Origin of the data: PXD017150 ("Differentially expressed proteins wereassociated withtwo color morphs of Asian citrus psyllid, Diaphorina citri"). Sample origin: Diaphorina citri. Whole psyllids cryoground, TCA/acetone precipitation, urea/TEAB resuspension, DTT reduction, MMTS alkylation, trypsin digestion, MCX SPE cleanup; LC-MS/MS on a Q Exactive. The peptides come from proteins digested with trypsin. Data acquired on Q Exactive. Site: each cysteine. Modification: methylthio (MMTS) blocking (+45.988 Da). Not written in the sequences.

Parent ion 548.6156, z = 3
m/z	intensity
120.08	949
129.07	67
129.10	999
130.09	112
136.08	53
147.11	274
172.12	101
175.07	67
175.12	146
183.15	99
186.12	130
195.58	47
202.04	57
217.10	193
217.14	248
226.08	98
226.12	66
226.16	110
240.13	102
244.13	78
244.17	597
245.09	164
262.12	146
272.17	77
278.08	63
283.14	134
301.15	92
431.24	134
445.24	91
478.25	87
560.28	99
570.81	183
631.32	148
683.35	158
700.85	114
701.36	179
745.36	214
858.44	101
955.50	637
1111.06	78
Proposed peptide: FNQNGKPLNAEQQR
Posterior probability: 0.99
Mods: none; Molecular formula: C69H110N24O23; Monoisotopic mass: 1642.8176 Da; Precursor error: +4.5 ppm; Intensity explained: 45%; Bond coverage: 9 of 13; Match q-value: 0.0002; Observed mass: 1642.825 Da
What each peak is: {"y1 +R": 175.12, "y3 +QQ": 431.24, "y4 +E": 560.28, "y5 +A": 631.32, "y6 +N": 745.36, "y7 +L": 858.44, "y8 +P": 955.50, "y8++": 478.25, "y10++ +GK": 570.81, "b2 +FN": 262.12, "y12-NH3++": 683.35, "b2-NH3": 245.09, "int(GK)": 186.12, "int(KP)": 226.16, "F immonium": 120.08}